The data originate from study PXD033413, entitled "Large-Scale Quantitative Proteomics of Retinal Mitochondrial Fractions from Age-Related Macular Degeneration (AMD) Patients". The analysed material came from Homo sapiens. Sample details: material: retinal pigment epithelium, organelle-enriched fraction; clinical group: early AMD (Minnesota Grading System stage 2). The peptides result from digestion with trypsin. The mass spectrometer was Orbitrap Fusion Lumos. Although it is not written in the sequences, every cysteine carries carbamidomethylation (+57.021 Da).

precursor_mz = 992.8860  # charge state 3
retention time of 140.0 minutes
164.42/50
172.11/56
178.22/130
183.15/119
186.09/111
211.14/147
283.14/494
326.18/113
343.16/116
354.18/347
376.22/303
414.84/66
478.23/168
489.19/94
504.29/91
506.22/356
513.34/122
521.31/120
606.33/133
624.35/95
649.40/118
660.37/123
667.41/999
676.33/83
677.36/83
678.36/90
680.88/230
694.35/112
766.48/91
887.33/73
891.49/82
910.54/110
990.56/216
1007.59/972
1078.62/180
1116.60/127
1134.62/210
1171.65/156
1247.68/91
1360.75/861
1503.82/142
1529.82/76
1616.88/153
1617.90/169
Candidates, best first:
- GPPPSGIATLVSGIAGGAIPGQAPGSVPGPGLVK 0.90
Mods: none
Formula: C134H222N36O40
Mass error: -2.8 ppm
Matched intensity: 73%
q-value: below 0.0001
From protein: Isoform 3 of Dynactin subunit 1 (DCTN1, Q14203-3)
Residues: 1013-1046
Measured neutral mass: 2975.636 Da
Order taken from the database: G1-I7, T9-L10, S12-G13, A15-A18, P20-Q22, G25-S26, P28-G29, P30-K34
Fragment assignments: 667.41 is y7 | 1007.59 is y11 | 1360.75 is y15 | 283.14 is internal-PGQ | 354.18 is internal-PGQA | 680.88 is y15++ | 990.56 is b11 | 1134.62 is b13 | 1078.62 is y12 | 1617.90 is b19 13C | 1616.88 is b19 | 211.14 is internal-IP | 1503.82 is b18 | 606.33 is b7 | 1116.60 is b13-H2O | 513.34 is y5 | 521.31 is internal-PGPGLV | 183.15 is internal-IP-CO | 186.09 is internal-GQ | 910.54 is y10 | 766.48 is y8 | 504.29 is y11++ | 1247.68 is b14 | 677.36 is b8 | 891.49 is b10